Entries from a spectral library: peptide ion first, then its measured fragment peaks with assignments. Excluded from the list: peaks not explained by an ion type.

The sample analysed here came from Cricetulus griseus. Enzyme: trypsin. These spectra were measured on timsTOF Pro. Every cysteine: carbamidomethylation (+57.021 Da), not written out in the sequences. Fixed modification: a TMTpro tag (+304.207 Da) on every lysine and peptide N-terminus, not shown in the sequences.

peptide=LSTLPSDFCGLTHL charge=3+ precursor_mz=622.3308
110.072/999 (Imm-H)
120.082/914 (Imm-F)
269.162/109 (y2)
300.118/73 (int(PSD))
305.216/73 (tag ion)
370.209/124 (y3)
390.303/95 (a1)
418.299/237 (b1)
487.315/86 (b2-H2O)
505.329/394 (b2)
540.312/113 (y5)
578.381/202 (a3)
588.367/466 (b3-H2O)
606.375/690 (b3)
691.466/185 (a4)
700.347/103 (y6)
701.450/39 (b4-H2O)
719.461/189 (b4)
1049.486/40 (y9)
Confidence: high, 99%